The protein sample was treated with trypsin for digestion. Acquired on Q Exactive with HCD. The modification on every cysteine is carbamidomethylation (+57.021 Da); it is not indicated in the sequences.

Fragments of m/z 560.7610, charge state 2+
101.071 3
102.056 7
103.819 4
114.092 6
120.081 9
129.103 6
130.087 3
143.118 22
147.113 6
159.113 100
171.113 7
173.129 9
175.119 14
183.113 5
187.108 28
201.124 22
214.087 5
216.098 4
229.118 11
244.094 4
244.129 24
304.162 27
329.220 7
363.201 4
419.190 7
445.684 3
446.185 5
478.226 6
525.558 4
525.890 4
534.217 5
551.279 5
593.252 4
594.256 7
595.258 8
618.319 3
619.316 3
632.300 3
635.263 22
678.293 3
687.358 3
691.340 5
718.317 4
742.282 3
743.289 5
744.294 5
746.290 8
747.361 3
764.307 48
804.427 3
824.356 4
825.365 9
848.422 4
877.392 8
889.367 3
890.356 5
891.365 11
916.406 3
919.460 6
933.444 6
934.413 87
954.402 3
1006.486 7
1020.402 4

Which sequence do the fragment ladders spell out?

The 2+ precursor ion, m/z 560.7610, has neutral mass 1119.507 Da.

y ions read from the C-terminal end; the starting point is water plus a proton (19.018):
y1 175.119: +156.101 = R
y2 304.162: +129.043 = E
y3 419.190: +115.028 = D
y4 534.217: +115.027 = D
y5 635.263: +101.046 = T
y6 764.307: +129.044 = E
y7 877.392: +113.085 = L/I
y8 934.413: +57.021 = G
Last y -> MH+ (whole peptide): 186.10 = possibly S + V

b ladder from the N-terminus, baseline proton = 1.007:
b2 187.108: +186.101 = possibly S + V
b3 244.129: +57.021 = G

So far the sequence reads [186.101]GLETDDER, with masses in place of the unread parts. Mass does not tell L from I, so L stands for either.

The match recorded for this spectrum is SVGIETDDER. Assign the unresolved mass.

SV accounts for the 186.101 gap (calc. 186.100).
Peptide mass: 1119.504 Da (calculated).

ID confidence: very high, 99%
Matched peaks: {"a2": 159.113, "y8": 934.413, "y6": 764.307, "b2": 187.108, "y2": 304.162, "b3": 244.129, "int. GI-CO": 143.118, "y5": 635.263, "y1": 175.119, "y6-H2O": 746.290, "y7": 877.392, "imm E": 102.056, "y3": 419.190, "int. GI": 171.113, "y4": 534.217, "y8-H2O": 916.406}